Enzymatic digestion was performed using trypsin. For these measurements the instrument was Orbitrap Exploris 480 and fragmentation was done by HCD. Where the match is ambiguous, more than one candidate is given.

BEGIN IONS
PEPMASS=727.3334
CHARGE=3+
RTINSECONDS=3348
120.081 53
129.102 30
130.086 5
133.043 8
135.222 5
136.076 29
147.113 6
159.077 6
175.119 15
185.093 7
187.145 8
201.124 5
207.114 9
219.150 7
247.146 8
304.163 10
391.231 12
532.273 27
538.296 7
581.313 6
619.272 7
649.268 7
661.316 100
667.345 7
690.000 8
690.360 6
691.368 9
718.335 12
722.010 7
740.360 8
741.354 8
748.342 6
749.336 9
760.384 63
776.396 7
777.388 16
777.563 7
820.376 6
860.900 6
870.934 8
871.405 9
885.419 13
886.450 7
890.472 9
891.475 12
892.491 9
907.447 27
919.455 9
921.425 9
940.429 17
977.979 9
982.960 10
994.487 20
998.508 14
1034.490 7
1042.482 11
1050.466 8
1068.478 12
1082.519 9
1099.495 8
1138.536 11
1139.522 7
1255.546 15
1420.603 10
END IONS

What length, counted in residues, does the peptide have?
The peptide has 18 residues.

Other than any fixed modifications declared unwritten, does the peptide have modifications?
Yes, it carries carbamidomethylation on C6.

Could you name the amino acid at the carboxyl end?
Arginine (R).

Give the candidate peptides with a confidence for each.
#1 KYVFQC(cam)TDGSSFVEEVER [90%]

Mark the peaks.
y1 at 175.119, y2 at 304.163, y4 at 532.273, y5 at 661.316, y6 at 760.384, y7 at 907.447, y8 at 994.487, y10 at 1138.536, b3 at 391.231, b4 at 538.296, b8 at 1042.482, b9 at 1099.495, b12 at 1420.603, b11-H2O at 1255.546, int(VF-CO) at 219.150, int(VF) at 247.146, F immonium at 120.081, C(cam) immonium at 133.043, Y immonium at 136.076